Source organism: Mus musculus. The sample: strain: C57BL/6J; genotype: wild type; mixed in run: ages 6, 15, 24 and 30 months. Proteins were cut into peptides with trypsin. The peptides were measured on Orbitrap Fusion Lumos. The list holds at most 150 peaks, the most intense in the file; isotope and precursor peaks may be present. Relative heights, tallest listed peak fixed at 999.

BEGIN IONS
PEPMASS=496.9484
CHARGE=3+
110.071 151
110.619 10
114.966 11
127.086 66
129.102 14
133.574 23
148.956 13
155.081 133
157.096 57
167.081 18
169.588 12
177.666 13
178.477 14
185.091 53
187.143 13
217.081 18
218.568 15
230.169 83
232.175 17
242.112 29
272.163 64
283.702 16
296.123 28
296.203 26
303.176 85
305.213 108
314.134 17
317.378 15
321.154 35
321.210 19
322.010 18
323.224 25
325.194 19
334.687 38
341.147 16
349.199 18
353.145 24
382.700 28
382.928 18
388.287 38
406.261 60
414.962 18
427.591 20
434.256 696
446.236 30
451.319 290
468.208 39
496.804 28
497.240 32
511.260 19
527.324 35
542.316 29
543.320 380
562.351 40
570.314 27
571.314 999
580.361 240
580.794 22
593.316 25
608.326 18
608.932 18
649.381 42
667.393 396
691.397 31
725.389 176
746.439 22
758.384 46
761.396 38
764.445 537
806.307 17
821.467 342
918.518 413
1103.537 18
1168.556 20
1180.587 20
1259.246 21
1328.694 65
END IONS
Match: [+304.2071]-EHPGPSEK[+304.2071] [high]
Elemental formula: C53[13C]14H107N13[15N]4O20
Monoisotopic mass: 1487.8229 Da
Explained intensity: 81%
Bond coverage: 7 of 7
Protein match: Triadin (Trdn, E9Q9K5)
Location: 407-414
Organism: Mus musculus
Measured neutral mass: 1487.823 Da
Order not fixed by the main ion series: none
Fragment ions:
451.319: y1
580.361: y2
667.393: y3
764.445: y4
821.467: y5
918.518: y6
434.256: b1
571.314: b2
334.687: b3++
725.389: b4
562.351: y2-H2O
649.381: y3-H2O
325.194: y3-H2O++
746.439: y4-H2O
446.236: b6-H2O++
406.261: a1
543.320: a2
127.086: int PG-CO
155.081: int PG
157.096: int PS-CO
167.081: int PS-H2O
185.091: int PS
217.081: int SE
242.112: int GPS
296.123: int PSE-H2O
314.134: int PSE
468.208: int PGPSE
110.071: immonium H
305.213: whole tag